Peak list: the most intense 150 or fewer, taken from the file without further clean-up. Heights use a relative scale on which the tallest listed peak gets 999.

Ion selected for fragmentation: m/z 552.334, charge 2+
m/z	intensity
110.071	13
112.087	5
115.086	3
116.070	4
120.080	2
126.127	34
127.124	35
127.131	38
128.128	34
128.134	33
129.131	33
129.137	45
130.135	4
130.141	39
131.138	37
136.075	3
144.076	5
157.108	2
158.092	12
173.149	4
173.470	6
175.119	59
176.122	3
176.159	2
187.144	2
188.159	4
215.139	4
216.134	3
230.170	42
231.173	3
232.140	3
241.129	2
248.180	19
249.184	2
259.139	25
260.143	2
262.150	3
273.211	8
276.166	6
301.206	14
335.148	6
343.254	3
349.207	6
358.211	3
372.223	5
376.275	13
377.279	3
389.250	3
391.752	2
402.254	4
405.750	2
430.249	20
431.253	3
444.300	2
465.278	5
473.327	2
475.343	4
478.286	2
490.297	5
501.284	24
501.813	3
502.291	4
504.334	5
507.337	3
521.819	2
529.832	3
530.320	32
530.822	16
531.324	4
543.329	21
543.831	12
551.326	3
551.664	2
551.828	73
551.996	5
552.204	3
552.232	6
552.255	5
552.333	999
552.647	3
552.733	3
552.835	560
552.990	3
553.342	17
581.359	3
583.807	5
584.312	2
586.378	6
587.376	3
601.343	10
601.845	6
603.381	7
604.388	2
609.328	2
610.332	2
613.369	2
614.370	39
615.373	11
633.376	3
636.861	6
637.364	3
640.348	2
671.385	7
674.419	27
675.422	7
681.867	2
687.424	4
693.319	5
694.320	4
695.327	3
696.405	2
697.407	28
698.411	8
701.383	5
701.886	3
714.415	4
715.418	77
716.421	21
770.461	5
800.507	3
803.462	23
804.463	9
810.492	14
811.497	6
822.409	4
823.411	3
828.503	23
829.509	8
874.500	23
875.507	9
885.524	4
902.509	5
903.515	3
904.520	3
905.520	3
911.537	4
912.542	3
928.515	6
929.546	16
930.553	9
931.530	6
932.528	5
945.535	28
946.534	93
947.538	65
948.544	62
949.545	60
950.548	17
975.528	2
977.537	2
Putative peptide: (tmt)-AEALTITR (99%)
Formula: C45[13C]4H87N12[15N]O15
Theoretical neutral mass: 1102.6549 Da
Intensity explained: 76%
Protein match: Putative hmp1 protein (CTHT_0051240, G0SDC0)
Species: Chaetomium thermophilum
Measured neutral mass: 1102.653 Da
Stretches of unproven order: none
Identified fragments: 552.333 p++, 552.835 p++ iso1, 715.418 b5+, 175.119 y1+, 129.137 tag reporter, 230.170 intact tag, 130.141 tag reporter, 614.370 b4+, 127.131 tag reporter, 131.138 tag reporter, 127.124 tag reporter, 126.127 tag reporter, 128.128 tag reporter, 129.131 tag reporter, 128.134 tag reporter, 697.407 b5-H2O+, 674.419 y6+, 259.139 y2-NH3+, 501.284 b3+, 803.462 y7+, 828.503 b6+, 716.421 b5+ iso1, 543.329 p-H2O++, 430.249 b2+, 553.342 p++ iso2, 929.546 b7+, 810.492 b6-H2O+, 301.206 b1+, 543.831 p-H2O++ iso1, 158.092 y1-NH3+, 615.373 b4+ iso1, 804.463 y7+ iso1, 930.553 b7+ iso1, 829.509 b6+ iso1, 698.411 b5-H2O+ iso1, 273.211 a1+, 675.422 y6+ iso1, 603.381 y5+, 276.166 y2+, 586.378 a4+, 811.497 b6-H2O+ iso1, 372.223 y3-NH3+, 112.087 immonium R-NH3, 490.297 y4+, 215.139 int LT, 402.254 a2+, 911.537 b7-H2O+, 502.291 b3+ iso1, 130.135 tag reporter, 687.424 a5+, 176.122 y1+ iso1, 800.507 a6+, 431.253 b2+ iso1, 231.173 intact tag iso1, 587.376 a4+ iso1, 389.250 y3+, 912.542 b7-H2O+ iso1, 604.388 y5+ iso1, 157.108 y1-H2O+, 187.144 int LT-CO, 260.143 y2-NH3+ iso1

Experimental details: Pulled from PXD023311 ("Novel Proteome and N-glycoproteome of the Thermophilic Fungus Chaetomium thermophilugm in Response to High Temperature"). Sample organism: Thermochaetoides thermophila. Digestion enzyme: trypsin. Acquisition details: instrument Q Exactive Plus, fragmentation HCD.